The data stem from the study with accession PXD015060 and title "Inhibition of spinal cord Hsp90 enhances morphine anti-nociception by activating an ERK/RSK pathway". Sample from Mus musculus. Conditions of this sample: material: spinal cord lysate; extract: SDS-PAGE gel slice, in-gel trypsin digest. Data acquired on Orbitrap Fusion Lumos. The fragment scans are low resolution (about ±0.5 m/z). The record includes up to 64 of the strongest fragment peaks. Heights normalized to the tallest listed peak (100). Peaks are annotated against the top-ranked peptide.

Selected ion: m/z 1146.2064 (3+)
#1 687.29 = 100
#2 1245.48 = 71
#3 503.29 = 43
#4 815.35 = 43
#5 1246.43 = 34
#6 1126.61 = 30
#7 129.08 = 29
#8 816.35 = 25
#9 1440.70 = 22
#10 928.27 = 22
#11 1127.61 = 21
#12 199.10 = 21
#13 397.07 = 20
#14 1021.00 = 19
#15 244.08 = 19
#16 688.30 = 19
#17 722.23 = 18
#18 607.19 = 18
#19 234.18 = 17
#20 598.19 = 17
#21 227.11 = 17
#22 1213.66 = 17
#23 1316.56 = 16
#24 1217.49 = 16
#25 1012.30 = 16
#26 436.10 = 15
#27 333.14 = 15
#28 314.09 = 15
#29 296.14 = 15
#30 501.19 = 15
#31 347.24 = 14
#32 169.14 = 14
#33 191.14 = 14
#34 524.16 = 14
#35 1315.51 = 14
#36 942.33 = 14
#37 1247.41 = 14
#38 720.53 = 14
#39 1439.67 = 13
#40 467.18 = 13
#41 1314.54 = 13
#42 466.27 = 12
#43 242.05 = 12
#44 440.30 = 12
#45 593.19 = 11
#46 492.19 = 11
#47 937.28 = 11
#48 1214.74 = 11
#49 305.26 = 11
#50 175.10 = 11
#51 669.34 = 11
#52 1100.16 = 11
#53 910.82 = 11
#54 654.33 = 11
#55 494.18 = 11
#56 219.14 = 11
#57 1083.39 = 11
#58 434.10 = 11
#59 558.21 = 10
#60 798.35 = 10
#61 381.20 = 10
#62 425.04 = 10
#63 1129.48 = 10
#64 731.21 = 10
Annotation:
y1-H2O+: 129.08
a2+: 191.14
b2+: 219.14
y2+: 234.18
y3+: 305.26
b3+: 347.24
b4+: 494.18
y5+: 503.29
b5+: 593.19
y7-H2O+: 669.34
y7+: 687.29
y7+ isotope: 688.30
y14++: 720.53
b6+: 722.23
y8-NH3+: 798.35
y8+: 815.35
y8+ isotope: 816.35
y9+: 928.27
b8-H2O+: 942.33
y11+: 1126.61
y11+ isotope: 1127.61
b10-NH3+: 1129.48
y12+: 1213.66
y12+ isotope: 1214.74
a11+: 1217.49
b11+: 1245.48
b11+ isotope: 1246.43
y14+: 1439.67
Possible sequences:
- AFQFVETHGEVCPANWT(ph)PESPTIKPSPTASK, 0.98
Mods: phosphorylation on T17
Chemical formula: C151H227N38O50PS
Calculated monoisotopic mass: 3435.5847 Da
Mass error: +3.7 ppm
Intensity explained: 57%
Bonds covered: 15 of 30
From protein: Thioredoxin-dependent peroxide reductase, mitochondrial (Prdx3, P20108)
Residues: 219-249
Taxon: Mus musculus
Order taken from the database: A1-F2, T7-V11, C12-T17, P18-E19, P21-T22, P25-S26, P27-T28, S30-K31